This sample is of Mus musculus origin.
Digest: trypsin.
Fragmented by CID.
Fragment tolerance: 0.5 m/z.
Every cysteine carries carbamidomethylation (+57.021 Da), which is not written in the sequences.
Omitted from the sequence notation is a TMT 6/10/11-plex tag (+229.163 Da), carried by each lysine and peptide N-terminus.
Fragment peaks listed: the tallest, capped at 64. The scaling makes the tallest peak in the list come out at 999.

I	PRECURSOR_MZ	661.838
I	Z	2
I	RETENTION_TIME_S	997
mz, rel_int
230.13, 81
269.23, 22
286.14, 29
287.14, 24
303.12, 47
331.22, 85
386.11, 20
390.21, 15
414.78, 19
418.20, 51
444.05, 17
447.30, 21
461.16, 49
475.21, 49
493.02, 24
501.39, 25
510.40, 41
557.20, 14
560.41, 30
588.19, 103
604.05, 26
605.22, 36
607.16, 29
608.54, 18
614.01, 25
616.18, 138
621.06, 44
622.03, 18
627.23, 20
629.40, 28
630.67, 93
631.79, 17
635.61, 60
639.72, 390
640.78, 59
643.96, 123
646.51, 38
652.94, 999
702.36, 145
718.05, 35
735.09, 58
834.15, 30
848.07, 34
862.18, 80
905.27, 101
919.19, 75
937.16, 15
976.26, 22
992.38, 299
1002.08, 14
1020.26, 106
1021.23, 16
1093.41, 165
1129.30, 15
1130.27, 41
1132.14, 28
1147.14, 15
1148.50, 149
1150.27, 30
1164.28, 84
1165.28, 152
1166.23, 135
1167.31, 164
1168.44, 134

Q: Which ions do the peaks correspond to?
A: y4 (461.16), y5 (621.06), y6 (735.09), y8 (905.27), y9 (992.38), b1 (331.22), b2 (418.20), b3 (475.21), b4 (588.19), b5 (702.36), b6 (862.18), b7 (919.19), b8 (1020.26), b9 (1148.50), y2-NH3 (286.14), y5-NH3 (604.05), y6-NH3 (718.05), b9-H2O (1130.27), a3 (447.30), a4 (560.41), parent-H2O++ (652.94), y5 iso1 (622.03), b8 iso1 (1021.23)

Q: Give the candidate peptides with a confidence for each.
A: TSGLNCGTQR, very high, 99%

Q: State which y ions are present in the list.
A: y4, y5, y6, y8 and y9.

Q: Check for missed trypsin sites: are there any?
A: No site was missed.